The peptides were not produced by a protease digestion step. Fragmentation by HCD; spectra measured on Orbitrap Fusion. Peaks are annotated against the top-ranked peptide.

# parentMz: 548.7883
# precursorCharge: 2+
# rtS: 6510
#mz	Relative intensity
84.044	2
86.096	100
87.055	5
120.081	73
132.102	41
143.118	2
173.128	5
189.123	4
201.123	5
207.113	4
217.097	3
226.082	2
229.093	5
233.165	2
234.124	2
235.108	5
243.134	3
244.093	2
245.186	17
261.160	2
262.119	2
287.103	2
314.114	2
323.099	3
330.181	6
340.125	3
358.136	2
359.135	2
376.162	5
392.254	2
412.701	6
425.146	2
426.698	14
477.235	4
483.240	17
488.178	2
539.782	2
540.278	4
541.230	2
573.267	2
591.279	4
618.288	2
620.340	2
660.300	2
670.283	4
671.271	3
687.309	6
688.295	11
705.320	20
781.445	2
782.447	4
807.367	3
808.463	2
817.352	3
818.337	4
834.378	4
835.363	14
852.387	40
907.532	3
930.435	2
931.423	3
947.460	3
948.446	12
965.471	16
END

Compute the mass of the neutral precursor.
1095.562 Da, obtained as 2 × (m/z − 1.00728).

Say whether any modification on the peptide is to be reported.
No modifications to list.

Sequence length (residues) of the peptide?
Number of residues: 9.

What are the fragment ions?
84.044 [imm(E-18)], 86.096 [imm(L/I)], 87.055 [imm(N)], 120.081 [imm(F)], 132.102 [y_1], 173.128 [internal SL-28], 201.123 [internal SL], 207.113 [a_2], 217.097 [b_2-18], 226.082 [internal EN-18], 229.093 [internal NN], 233.165 [internal FL-28], 234.124 [internal NF-28], 235.108 [b_2], 243.134 [internal LE], 244.093 [internal EN], 245.186 [y_2], 261.160 [internal FL], 262.119 [internal NF], 330.181 [b_3-18], 340.125 [internal ENN-18], 358.136 [internal ENN], 376.162 [internal NNF], 392.254 [y_3], 477.235 [b_4], 539.782 [precursor-18(2+)], 540.278 [precursor-17(2+)], 573.267 [b_5-18], 591.279 [b_5], 620.340 [y_5], 687.309 [b_6-18], 688.295 [b_6-17], 705.320 [b_6], 834.378 [b_7-18], 835.363 [b_7-17], 852.387 [b_7], 947.460 [b_8-18], 948.446 [b_8-17], 965.471 [b_8]

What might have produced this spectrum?
FSLENNFLL
Match probability: 99%

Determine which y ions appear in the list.
y1, y2, y3 and y5.

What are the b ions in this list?
b2, b4, b5, b6, b7 and b8.